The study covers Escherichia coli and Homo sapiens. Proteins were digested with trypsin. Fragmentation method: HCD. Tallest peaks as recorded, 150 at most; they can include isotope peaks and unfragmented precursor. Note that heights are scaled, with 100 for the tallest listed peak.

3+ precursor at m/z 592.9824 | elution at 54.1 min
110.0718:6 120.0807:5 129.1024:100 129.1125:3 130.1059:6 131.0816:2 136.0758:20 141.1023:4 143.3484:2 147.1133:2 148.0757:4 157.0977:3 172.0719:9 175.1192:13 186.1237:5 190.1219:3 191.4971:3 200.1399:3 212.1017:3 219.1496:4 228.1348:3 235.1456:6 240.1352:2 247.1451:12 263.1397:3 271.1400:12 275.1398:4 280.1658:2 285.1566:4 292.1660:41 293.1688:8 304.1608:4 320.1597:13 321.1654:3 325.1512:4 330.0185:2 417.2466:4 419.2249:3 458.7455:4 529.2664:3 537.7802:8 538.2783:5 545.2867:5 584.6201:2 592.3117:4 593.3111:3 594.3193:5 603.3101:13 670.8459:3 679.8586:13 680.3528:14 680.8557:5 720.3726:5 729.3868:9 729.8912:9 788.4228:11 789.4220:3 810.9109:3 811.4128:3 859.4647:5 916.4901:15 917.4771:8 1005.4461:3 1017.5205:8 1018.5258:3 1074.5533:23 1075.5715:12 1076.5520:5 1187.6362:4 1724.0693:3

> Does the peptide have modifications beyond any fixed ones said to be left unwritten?
Yes, specifically carbamidomethylation on the N-terminus.

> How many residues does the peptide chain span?
17 residues.

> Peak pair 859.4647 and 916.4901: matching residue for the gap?
A difference of 57.0254 is observed; it matches glycine (G), residue mass 57.0215.

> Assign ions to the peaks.
175.1192 is y1+, 304.1608 is y2+, 417.2466 is y3+, 603.3101 is y5+, 788.4228 is y7+, 859.4647 is y8+, 916.4901 is y9+, 458.7455 is y9++, 1017.5205 is y10+, 1074.5533 is y11+, 537.7802 is y11++, 1187.6362 is y12+, 679.8586 is y14++, 729.3868 is y15++, 810.9109 is y16++, 157.0977 is b1+, 320.1597 is b2+, 419.2249 is b3+, 529.2664 is y4-NH3+, 670.8459 is y14-H2O++, 720.3726 is y15-H2O++, 129.1024 is a1+, 292.1660 is a2+, 172.0719 is internal GN, 186.1237 is internal GK, 200.1399 is internal NL-CO, 228.1348 is internal NL, 235.1456 is internal YV-CO, 263.1397 is internal YV, 271.1400 is internal VGN, 285.1566 is internal GNL, 129.1125 is immonium R, 136.0758 is immonium Y, 130.1059 is a1+ iso1, 293.1688 is a2+ iso1, 321.1654 is b2+ iso1, 538.2783 is y11++ iso1, 729.8912 is y15++ iso1, 789.4220 is y7+ iso1, 811.4128 is y16++ iso1, 1018.5258 is y10+ iso1

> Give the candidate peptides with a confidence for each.
(cam)-VYVGNLGTGAGKGELER
Reliability: 0.85

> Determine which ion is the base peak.
m/z 129.1024 represents a1+, namely the first residue (V), charge 1+, minus CO.

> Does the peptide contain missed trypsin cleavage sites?
1, located after K12.

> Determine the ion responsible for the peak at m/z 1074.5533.
For m/z 1074.5533, the assignment is y11+: the last 11 residues (GTGAGKGELER), charge 1+.